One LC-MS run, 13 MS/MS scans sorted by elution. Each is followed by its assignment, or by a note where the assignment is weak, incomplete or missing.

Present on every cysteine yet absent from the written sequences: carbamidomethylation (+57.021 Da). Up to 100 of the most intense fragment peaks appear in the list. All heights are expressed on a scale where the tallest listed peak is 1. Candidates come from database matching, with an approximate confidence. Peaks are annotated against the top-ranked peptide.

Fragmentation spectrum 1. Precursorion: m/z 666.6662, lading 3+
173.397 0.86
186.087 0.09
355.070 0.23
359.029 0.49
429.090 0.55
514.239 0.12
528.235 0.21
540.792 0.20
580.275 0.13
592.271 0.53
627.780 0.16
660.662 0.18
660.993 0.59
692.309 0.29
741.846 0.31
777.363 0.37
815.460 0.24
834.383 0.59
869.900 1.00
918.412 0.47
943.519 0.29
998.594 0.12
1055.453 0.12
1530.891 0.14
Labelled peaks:
* 186.087 = internal AN
* 528.235 = b9++
* 540.792 = y10++
* 592.271 = b10++
* 627.780 = b11++
* 660.662 = precursor-H2O+++
* 660.993 = precursor-NH3+++
* 692.309 = b12++
* 741.846 = b13++
* 777.363 = b14++
* 815.460 = y8+
* 834.383 = b15++
* 869.900 = b16++
* 918.412 = b8+
* 943.519 = y9+
* 1055.453 = b9+
Peptide candidates:
- RVTGNCTQ[Deamidated]HQAEVANAIK [65%]
- RVTGN[Deamidated]CTQHQAEVANAIK [30%]
These differ only in where the modification sits.

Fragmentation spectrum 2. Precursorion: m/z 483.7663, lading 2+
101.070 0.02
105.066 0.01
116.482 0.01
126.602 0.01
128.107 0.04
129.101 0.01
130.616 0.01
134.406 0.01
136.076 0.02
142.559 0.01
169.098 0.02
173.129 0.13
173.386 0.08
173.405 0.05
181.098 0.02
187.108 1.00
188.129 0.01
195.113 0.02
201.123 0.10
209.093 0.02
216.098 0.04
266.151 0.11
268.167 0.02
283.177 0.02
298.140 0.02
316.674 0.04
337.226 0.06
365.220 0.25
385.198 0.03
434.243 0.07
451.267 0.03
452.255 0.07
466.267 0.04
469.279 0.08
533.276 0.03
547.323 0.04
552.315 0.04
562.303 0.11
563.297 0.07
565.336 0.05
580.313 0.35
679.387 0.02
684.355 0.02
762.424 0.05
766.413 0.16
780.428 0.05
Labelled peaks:
* 101.070 = Q immonium
* 169.098 = y2-H2O+
* 173.129 = a2+
* 187.108 = y2+
* 195.113 = internal PP
* 201.123 = b2+
* 216.098 = internal SQ
* 266.151 = internal PPA
* 268.167 = internal PAV
* 298.140 = y3-NH3+
* 365.220 = internal PPAV
* 466.267 = b5+
* 547.323 = b6-H2O+
* 565.336 = b6+
* 580.313 = internal PPAVSQ
* 762.424 = b8-H2O+
* 766.413 = y8+
* 780.428 = b8+
Peptide candidates:
- VTPPAVSQPA [65%]

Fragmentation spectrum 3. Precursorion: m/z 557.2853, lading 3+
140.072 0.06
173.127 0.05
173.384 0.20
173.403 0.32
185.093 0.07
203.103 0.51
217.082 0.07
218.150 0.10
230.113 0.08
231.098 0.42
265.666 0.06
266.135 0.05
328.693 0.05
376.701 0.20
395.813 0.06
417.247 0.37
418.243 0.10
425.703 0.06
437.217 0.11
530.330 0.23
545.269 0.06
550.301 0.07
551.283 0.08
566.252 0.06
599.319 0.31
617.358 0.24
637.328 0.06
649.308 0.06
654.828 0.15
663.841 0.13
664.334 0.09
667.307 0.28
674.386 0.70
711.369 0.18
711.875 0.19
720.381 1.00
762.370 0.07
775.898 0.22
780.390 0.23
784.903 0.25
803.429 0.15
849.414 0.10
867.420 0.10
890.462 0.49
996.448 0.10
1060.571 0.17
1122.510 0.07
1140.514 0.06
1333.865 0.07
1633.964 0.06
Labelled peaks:
* 203.103 = a2+
* 217.082 = internal SE
* 218.150 = y2+
* 231.098 = b2+
* 265.666 = y5++
* 328.693 = y7-H2O++
* 417.247 = y4+
* 425.703 = b8-NH3++
* 437.217 = y9-NH3++
* 530.330 = y5+
* 551.283 = precursor-H2O+++
* 599.319 = y12++
* 617.358 = y6+
* 654.828 = y13-H2O++
* 663.841 = y13++
* 667.307 = b6+
* 674.386 = y7+
* 711.369 = y14-H2O++
* 711.875 = y14-NH3++
* 720.381 = y14++
* 762.370 = b15++
* 775.898 = y15-H2O++
* 780.390 = b7+
* 784.903 = y15++
* 803.429 = y8+
* 849.414 = b8-H2O+
* 867.420 = b8+
* 890.462 = y9+
* 996.448 = b9+
* 1060.571 = y11+
* 1122.510 = b11-H2O+
* 1140.514 = b11+
Peptide candidates:
- TQ[Deamidated]IQ[Deamidated]HGISEGSLAQAK [99%]
Calculated mass: 1668.8319 Da

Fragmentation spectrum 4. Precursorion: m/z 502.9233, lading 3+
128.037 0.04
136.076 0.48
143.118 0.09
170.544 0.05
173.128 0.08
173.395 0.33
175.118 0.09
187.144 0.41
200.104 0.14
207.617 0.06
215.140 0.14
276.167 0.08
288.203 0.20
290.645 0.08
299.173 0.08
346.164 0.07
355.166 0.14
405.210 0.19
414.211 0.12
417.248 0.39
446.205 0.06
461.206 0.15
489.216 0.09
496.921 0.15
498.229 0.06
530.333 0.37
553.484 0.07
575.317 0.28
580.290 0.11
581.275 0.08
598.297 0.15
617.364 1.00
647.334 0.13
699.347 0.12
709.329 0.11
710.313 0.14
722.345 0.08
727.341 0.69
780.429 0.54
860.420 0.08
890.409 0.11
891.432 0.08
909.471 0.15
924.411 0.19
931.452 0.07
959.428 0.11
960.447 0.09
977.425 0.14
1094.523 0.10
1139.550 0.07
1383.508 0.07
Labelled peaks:
* 136.076 = Y immonium
* 175.118 = y1+
* 288.203 = y2+
* 290.645 = b5-H2O++
* 355.166 = b6-H2O++
* 414.211 = b3+
* 417.248 = y3+
* 489.216 = b8++
* 496.921 = precursor-H2O+++
* 530.333 = y4+
* 580.290 = b5-H2O+
* 581.275 = b5-NH3+
* 598.297 = b5+
* 617.364 = y5+
* 699.347 = a6+
* 709.329 = b6-H2O+
* 710.313 = b6-NH3+
* 727.341 = b6+
* 780.429 = y6+
* 890.409 = b7+
* 909.471 = y7+
* 959.428 = b8-H2O+
* 977.425 = b8+
Peptide candidates:
- QRQ[Deamidated]PSEYSIQ[Deamidated]LR [70%]
- Q[Deamidated]RQPSEYSIQ[Deamidated]LR [30%]
These differ only in where the modification sits.

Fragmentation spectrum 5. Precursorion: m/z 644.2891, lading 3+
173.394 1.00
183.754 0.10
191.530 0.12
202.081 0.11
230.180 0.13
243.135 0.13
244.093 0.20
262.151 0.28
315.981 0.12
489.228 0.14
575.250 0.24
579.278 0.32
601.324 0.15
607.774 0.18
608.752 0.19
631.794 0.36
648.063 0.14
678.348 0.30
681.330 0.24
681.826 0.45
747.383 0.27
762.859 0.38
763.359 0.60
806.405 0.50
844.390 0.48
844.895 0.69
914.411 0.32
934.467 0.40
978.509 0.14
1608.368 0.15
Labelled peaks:
* 244.093 = b2+
* 262.151 = y2+
* 489.228 = y9++
* 575.250 = y11++
* 631.794 = y12++
* 681.330 = y13++
* 762.859 = y14++
* 763.359 = y14++ M+1
* 844.390 = y15++
* 844.895 = y15++ M+1
Peptide candidates:
- NEYYVLGDN[Deamidated]RGNSADSR [55%]
- NEYYVLGDNRGN[Deamidated]SADSR [30%]
These differ only in where the modification sits.

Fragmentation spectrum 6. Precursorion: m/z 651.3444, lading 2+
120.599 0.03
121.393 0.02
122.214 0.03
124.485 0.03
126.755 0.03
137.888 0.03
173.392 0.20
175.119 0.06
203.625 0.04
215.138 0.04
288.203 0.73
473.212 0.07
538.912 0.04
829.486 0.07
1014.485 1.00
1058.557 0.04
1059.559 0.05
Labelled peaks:
* 175.119 = y1+
* 288.203 = y2+
* 473.212 = b4+
* 829.486 = y7+
* 1014.485 = b9+
* 1058.557 = y9+
* 1059.559 = y9+ M+1
Peptide candidates:
- SRNDQ[Deamidated]IALDLR [75%]

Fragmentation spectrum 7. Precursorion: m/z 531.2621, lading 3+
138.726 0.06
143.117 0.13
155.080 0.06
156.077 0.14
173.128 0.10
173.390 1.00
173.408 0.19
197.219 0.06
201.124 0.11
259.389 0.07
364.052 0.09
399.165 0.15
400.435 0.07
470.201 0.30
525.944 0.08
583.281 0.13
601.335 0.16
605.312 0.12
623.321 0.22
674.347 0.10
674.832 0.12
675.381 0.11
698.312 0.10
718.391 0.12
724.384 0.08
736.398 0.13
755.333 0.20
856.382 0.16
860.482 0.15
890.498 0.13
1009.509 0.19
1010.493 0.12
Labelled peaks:
* 143.117 = a2+
* 156.077 = y1+
* 399.165 = y3+
* 470.201 = y4+
* 583.281 = y5+
* 605.312 = b6-H2O+
* 623.321 = b6+
* 698.312 = y6+
* 718.391 = b7-H2O+
* 736.398 = b7+
* 755.333 = y7+
* 856.382 = y8+
* 1009.509 = b10+
Peptide candidates:
- GIVHDTITGDLANEH [99%]
Calculated mass: 1590.7638 Da

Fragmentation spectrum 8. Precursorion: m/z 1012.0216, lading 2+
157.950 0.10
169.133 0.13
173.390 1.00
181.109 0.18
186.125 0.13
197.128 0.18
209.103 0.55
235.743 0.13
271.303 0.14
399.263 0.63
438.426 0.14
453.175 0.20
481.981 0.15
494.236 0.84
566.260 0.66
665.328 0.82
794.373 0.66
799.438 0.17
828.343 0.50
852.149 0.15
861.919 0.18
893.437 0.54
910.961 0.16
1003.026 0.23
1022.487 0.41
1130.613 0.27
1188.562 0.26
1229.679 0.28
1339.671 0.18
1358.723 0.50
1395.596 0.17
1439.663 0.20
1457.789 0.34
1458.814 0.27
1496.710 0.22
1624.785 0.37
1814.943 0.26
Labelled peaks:
* 169.133 = internal PV-CO
* 181.109 = a2+
* 186.125 = internal GK
* 197.128 = internal PV
* 209.103 = b2+
* 399.263 = y4+
* 453.175 = b4+
* 566.260 = b5+
* 665.328 = b6+
* 794.373 = b7+
* 893.437 = b8+
* 910.961 = b17++
* 1003.026 = precursor-H2O++
* 1022.487 = b9+
* 1130.613 = y11+
* 1229.679 = y12+
* 1358.723 = y13+
* 1439.663 = b13+
* 1457.789 = y14+
* 1496.710 = b14+
* 1624.785 = b15+
* 1814.943 = y17+
Peptide candidates:
- HADELVEVETTNTGKPVAL [99%]
Calculated mass: 2022.0269 Da

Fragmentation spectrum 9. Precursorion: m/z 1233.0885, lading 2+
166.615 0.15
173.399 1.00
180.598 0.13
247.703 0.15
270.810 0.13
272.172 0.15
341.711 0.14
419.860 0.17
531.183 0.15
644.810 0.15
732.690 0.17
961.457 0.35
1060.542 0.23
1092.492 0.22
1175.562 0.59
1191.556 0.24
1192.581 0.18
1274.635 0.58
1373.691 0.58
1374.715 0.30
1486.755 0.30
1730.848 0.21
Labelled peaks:
* 272.172 = y2+
* 961.457 = y9+
* 1060.542 = y10+
* 1092.492 = b10+
* 1175.562 = y11+
* 1191.556 = b11+
* 1274.635 = y12+
* 1373.691 = y13+
* 1486.755 = y14+
* 1730.848 = y16+
Peptide candidates:
- VGQATDYDQ[Deamidated]IVVDVETDGSLSPR [75%]
- VGQ[Deamidated]ATDYDQIVVDVETDGSLSPR [10%]
These differ only in where the modification sits.

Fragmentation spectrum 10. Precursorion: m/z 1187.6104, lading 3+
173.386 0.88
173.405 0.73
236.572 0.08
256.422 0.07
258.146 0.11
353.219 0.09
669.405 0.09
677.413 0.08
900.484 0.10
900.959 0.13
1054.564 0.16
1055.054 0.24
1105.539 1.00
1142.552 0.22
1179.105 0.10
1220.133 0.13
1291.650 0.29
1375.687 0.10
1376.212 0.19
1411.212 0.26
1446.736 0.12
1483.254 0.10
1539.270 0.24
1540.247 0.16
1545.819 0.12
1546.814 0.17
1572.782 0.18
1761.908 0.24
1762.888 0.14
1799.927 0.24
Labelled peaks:
* 258.146 = b3+
* 353.219 = b4-H2O+
* 669.405 = b7+
* 900.484 = y17++
* 1105.539 = y10+
* 1179.105 = b25++
* 1220.133 = b26-NH3++
* 1291.650 = y12+
* 1375.687 = y27++
* 1411.212 = y28++
* 1446.736 = y29++
* 1539.270 = y31++
* 1761.908 = b19+
* 1799.927 = y17+
Peptide candidates:
- AVSLLNAAAGN[Ammonia-loss]GIAHTM[Oxidation]VAPALNLSVPMWGLSGTEK [30%]

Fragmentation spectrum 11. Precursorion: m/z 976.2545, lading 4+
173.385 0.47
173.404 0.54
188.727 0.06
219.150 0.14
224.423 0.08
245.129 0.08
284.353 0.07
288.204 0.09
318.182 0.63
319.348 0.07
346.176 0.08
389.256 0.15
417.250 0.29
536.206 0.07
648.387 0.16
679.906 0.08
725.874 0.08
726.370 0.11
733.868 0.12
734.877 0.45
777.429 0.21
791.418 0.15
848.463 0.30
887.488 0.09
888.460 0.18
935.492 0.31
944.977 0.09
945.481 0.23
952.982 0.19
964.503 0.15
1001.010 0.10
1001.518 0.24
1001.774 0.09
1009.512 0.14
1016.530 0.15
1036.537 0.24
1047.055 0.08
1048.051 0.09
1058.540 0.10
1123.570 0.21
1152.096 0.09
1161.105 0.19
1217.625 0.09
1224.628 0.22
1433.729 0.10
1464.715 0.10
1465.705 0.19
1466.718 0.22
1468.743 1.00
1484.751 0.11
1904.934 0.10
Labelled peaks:
* 245.129 = internal PF
* 288.204 = y2+
* 318.182 = b3+
* 346.176 = internal PFT
* 389.256 = a4+
* 417.250 = b4+
* 648.387 = y5+
* 725.874 = y13-H2O++
* 726.370 = y13-NH3++
* 734.877 = y13++
* 777.429 = y6+
* 791.418 = y14++
* 848.463 = y7+
* 935.492 = y8+
* 964.503 = b19-H2O++
* 1036.537 = y9+
* 1047.055 = b20++
* 1123.570 = y10+
* 1152.096 = b22-H2O++
* 1161.105 = b22++
* 1217.625 = b23++
* 1224.628 = y11+
* 1433.729 = b14+
* 1468.743 = y13+
Peptide candidates:
- AVFVP[Oxidation]NASYSGPVKPSLSQFVELPFTSTSAEFNVLR [15%]
- AVFVPNASYSGP[Oxidation]VKPSLSQFVELPFTSTSAEFNVLR [15%]
- AVFVPNASYSGPVKP[Oxidation]SLSQFVELPFTSTSAEFNVLR [10%]
These differ only in where the modification sits.

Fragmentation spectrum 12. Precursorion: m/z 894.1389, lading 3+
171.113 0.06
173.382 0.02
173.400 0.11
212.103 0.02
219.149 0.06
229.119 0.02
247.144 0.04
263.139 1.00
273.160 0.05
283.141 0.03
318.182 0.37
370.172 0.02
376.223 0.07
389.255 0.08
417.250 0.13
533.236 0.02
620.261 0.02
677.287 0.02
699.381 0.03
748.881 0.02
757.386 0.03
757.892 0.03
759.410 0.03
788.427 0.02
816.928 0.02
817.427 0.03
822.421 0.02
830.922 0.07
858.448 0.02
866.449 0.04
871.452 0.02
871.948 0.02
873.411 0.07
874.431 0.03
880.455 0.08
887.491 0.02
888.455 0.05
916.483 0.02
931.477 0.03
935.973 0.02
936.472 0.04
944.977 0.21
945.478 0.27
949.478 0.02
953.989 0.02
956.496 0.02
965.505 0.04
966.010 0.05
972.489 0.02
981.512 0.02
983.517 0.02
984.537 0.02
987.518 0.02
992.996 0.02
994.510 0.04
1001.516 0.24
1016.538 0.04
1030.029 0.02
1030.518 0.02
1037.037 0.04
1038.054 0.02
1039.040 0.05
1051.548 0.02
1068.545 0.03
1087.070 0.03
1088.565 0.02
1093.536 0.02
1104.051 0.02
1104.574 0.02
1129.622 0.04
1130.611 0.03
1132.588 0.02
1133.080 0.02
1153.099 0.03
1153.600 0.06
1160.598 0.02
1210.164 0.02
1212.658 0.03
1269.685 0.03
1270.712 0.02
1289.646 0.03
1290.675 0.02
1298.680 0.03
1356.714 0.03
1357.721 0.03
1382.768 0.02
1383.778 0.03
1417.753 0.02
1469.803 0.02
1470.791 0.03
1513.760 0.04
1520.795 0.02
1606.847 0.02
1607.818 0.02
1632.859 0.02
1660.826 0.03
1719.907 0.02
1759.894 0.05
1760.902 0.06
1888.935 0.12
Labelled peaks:
* 171.113 = b2+
* 263.139 = y2+
* 283.141 = internal PNA
* 318.182 = b3+
* 370.172 = internal PNAS
* 376.223 = y3+
* 389.255 = a4+
* 417.250 = b4+
* 533.236 = internal PNASY
* 699.381 = b7+
* 888.455 = precursor-NH3+++
* 931.477 = b9-H2O+
* 949.478 = b9+
* 956.496 = b19-H2O++
* 965.505 = b19++
* 966.010 = b19++ M+1
* 1030.029 = b20-H2O++
* 1030.518 = b20-NH3++
* 1039.040 = b20++
* 1088.565 = b21++
* 1093.536 = b11+
* 1132.588 = y21++
* 1133.080 = y21++ M+1
* 1153.099 = b22++
* 1153.600 = b22++ M+1
* 1289.646 = b13+
* 1417.753 = b14+
Peptide candidates:
- AVFVPNASYSGPVKPSLSQFVELPF [99%]
Calculated mass: 2679.3948 Da

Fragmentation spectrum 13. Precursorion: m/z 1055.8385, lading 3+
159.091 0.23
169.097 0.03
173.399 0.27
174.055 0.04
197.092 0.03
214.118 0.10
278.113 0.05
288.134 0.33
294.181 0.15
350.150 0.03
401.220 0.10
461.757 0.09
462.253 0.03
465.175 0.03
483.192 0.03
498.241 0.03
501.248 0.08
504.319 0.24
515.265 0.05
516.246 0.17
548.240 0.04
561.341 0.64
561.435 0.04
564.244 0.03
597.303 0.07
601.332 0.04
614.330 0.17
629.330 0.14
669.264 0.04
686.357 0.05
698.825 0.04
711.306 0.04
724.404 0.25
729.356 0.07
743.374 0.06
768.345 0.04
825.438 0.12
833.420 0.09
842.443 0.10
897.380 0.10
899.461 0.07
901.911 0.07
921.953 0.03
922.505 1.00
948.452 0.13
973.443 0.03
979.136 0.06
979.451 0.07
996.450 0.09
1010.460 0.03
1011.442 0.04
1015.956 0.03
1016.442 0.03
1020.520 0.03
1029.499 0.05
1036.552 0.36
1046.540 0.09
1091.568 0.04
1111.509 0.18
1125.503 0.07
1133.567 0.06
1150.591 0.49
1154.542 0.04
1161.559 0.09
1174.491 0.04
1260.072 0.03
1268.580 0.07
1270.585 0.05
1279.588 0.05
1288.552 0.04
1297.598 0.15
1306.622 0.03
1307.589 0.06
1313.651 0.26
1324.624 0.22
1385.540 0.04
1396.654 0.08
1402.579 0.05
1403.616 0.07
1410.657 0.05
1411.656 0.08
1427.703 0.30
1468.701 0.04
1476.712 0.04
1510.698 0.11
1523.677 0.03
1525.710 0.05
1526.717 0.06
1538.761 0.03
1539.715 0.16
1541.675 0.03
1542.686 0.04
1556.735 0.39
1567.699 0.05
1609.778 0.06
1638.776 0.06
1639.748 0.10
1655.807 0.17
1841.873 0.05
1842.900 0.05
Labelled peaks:
* 159.091 = W immonium
* 197.092 = b2-NH3+
* 214.118 = b2+
* 278.113 = internal NY
* 288.134 = internal PW[Trp->Kynurenin]
* 294.181 = y2+
* 350.150 = internal YW
* 401.220 = internal PW[Trp->Kynurenin]I
* 461.757 = y8++
* 465.175 = internal DYW
* 501.248 = b4+
* 504.319 = y4+
* 515.265 = internal NPW[Trp->Kynurenin]I
* 516.246 = internal PW[Trp->Kynurenin]ID
* 561.341 = y5+
* 564.244 = internal DYWV
* 597.303 = b5-NH3+
* 614.330 = b5+
* 629.330 = internal PW[Trp->Kynurenin]IDL
* 686.357 = internal PW[Trp->Kynurenin]IDLG
* 724.404 = y6+
* 729.356 = b6+
* 825.438 = y7+
* 842.443 = b7+
* 899.461 = b8+
* 922.505 = y8+
* 1029.499 = b9-NH3+
* 1036.552 = y9+
* 1046.540 = b9+
* 1125.503 = y18-NH3++
* 1133.567 = y10-NH3+
* 1150.591 = y10+
* 1161.559 = b10+
* 1306.622 = b11-H2O+
* 1307.589 = b11-NH3+
* 1313.651 = y11+
* 1324.624 = b11+
* 1410.657 = y12-NH3+
* 1411.656 = y12-NH3+ M+1
* 1427.703 = y12+
* 1476.712 = y24++
* 1510.698 = b12+
* 1539.715 = y13-NH3+
* 1556.735 = y13+
* 1609.778 = b13+
* 1638.776 = y14-NH3+
* 1655.807 = y14+
* 1841.873 = y15+
Peptide candidates:
- VNPW[Trp->Kynurenin]IDLGFDYWVENYNNPTYGPLFK [90%]
Calculated mass: 3164.4920 Da

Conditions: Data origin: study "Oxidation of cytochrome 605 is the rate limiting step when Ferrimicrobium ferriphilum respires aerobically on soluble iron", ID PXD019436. The material is from Ferrimicrobium acidiphilum DSM 19497. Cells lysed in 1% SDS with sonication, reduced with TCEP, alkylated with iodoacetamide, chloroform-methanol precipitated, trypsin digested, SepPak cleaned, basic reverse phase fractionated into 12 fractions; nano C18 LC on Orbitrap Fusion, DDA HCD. Sample details: run type: fraction series; strain: DSM 19497; material: cells; fraction: basic reverse phase fraction 05. Digested with trypsin. Instrument = Orbitrap Fusion; fragmentation = HCD.